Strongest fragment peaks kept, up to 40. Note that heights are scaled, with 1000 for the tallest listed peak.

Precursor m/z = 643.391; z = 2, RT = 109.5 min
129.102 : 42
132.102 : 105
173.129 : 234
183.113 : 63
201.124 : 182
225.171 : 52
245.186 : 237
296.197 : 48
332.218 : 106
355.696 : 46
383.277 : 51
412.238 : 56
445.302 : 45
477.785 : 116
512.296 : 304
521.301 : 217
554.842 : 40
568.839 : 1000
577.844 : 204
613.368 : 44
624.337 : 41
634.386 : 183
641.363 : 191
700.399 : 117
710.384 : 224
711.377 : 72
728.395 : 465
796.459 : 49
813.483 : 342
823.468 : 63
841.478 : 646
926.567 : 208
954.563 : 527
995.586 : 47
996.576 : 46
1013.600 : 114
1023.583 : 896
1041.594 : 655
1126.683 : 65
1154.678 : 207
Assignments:
- y1, 132.102
- y2, 245.186
- y3, 332.218
- y4, 445.302
- b3, 383.277
- b5, 641.363
- b6, 728.395
- b7, 841.478
- b8, 954.563
- b8 2+, 477.785
- b9, 1041.594
- b9 2+, 521.301
- b10, 1154.678
- b10 2+, 577.844
- b5-NH3, 624.337
- b6-H2O, 710.384
- b6-H2O 2+, 355.696
- b7-H2O, 823.468
- b7-H2O 2+, 412.238
- b9-H2O, 1023.583
- b9-H2O 2+, 512.296
- b10-H2O 2+, 568.839
- a5, 613.368
- a6, 700.399
- a7, 813.483
- a8, 926.567
- a9, 1013.600
- a10, 1126.683
- parent-H2O 2+, 634.386
- SL-CO internal, 173.129
- SL-H2O internal, 183.113
- SL internal, 201.124
Proposed sequence: RLLEESLLSLI (confident, 99%)
Chemical formula: C58H104N14O18
Theoretical neutral mass: 1284.7653 Da
Matched intensity: 95%
Backbone bonds with an ion: 7 of 10
Source protein: Nesprin-3 (SYNE3, Q6ZMZ3)
Order taken from the database: R1-L3

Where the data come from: Taxon: Homo sapiens. Sample conditions: run type: fraction series; strain: SK-N-MC expressing HLA-A*02:01; material: cells; health: Ewing sarcoma; treatment: interferon gamma; dose: 100 IU/mL; time: 24 h; extract: HLA class I peptides (bb7.2 immunoprecipitation); fraction: 6. The samples were not digested with a protease. Mass spectrometer Orbitrap Fusion, fragmentation HCD.